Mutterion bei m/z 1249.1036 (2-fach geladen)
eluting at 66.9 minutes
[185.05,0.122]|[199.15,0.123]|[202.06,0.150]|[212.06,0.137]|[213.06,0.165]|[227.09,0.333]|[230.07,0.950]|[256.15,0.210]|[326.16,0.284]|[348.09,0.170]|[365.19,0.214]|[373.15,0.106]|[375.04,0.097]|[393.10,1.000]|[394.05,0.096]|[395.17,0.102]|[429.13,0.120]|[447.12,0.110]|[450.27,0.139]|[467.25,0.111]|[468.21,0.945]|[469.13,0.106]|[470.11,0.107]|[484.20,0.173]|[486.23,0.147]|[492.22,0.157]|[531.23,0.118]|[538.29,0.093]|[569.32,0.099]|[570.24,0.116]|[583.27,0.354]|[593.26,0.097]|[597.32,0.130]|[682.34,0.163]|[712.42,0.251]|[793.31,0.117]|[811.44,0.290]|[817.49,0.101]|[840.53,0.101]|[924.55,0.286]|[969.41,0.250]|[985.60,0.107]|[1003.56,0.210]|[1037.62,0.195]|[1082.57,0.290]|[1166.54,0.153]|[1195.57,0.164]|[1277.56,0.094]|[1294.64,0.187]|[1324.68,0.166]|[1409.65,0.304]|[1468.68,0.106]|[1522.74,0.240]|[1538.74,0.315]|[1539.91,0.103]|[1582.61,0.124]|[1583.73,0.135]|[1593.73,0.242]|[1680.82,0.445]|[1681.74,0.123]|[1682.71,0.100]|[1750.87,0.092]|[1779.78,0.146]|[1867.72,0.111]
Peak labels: 202.06: a2, 212.06: b2-H2O, 213.06: b2-NH3, 230.07: b2, 256.15: y2, 365.19: a3, 375.04: b3-H2O, 393.10: b3, 394.05: b3 isotope, 450.27: y4-H2O, 468.21: y4, 469.13: y4 isotope, 492.22: b4, 583.27: y5, 682.34: y6, 793.31: y7-H2O, 811.44: y7, 817.49: b7, 924.55: y8, 1003.56: y18 2+, 1037.62: y9, 1166.54: y10, 1294.64: y11, 1409.65: y12, 1522.74: y13, 1593.73: y14, 1680.82: y15, 1681.74: y15 isotope, 1779.78: y16
Shortlist:
#1 DNYVPEVSALDQEIIEVDPDTK[Label:13C(6)15N(2)] (very high)
Calculated mass: 2496.1999 Da; Precursor mass error: -2.9 ppm; Intensity explained: 61%; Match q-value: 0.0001; Source protein: Small ribosomal subunit protein eS17 (RPS17, P08708); Species: Homo sapiens; Precursor neutral mass: 2496.193 Da; Order taken from the database: D1-N2, P5-E6, P19-D20, T21-K22

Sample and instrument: Biological source: Homo sapiens. Digestion was done with trypsin. Setup: Orbitrap Ascend, HCD. MS2 resolution: low (0.5 m/z tolerance).